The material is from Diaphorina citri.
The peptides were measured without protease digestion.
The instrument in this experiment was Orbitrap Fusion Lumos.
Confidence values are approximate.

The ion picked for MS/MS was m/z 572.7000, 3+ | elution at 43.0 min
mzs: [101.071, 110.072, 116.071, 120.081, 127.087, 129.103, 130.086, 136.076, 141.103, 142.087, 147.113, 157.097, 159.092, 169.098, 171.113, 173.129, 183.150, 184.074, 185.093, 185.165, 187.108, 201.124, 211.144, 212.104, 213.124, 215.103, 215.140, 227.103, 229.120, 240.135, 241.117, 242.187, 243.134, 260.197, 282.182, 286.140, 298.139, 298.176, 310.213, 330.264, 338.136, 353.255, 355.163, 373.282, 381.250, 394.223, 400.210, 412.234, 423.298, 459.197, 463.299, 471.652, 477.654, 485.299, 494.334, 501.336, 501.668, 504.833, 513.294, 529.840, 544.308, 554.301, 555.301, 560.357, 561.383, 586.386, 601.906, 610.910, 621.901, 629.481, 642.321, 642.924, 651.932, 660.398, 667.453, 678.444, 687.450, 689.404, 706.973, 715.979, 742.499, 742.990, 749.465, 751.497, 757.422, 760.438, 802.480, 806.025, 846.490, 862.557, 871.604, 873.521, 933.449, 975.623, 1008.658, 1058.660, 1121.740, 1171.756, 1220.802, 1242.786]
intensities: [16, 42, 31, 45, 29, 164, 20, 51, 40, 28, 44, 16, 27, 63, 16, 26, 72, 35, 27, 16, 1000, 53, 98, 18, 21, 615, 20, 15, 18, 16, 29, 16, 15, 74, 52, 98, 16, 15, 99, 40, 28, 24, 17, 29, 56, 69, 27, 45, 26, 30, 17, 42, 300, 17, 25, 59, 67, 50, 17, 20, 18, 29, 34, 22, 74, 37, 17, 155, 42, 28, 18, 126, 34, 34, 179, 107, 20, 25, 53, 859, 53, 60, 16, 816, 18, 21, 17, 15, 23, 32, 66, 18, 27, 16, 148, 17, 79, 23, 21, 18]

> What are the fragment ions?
[(110.072, "H immonium"), (129.103, "y1-H2O"), (130.086, "y1-NH3"), (141.103, "int AP-CO"), (147.113, "y1"), (169.098, "int AP"), (171.113, "int VA"), (183.150, "int PL-CO"), (187.108, "a2"), (211.144, "int PL"), (215.103, "b2"), (215.140, "int EI-CO"), (242.187, "y2-H2O"), (243.134, "int EI"), (260.197, "y2"), (282.182, "int APL"), (286.140, "b3"), (310.213, "int PLV"), (373.282, "y3"), (381.250, "int VAPL"), (423.298, "int PLVI"), (477.654, "y12+++"), (501.336, "y13+++"), (501.668, "y13+++ M+1"), (504.833, "y8++"), (544.308, "b10++"), (560.357, "int PLVIH"), (601.906, "y10-H2O++"), (610.910, "y10++"), (667.453, "y11++"), (689.404, "int PLVIHE"), (706.973, "y12-H2O++"), (715.979, "y12++"), (742.499, "y13-H2O++"), (742.990, "y13-NH3++"), (751.497, "y13++"), (871.604, "y7"), (1008.658, "y8"), (1121.740, "y9"), (1220.802, "y10")]

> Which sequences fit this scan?
DVAPLVIHEIKKIIK
How sure: 99%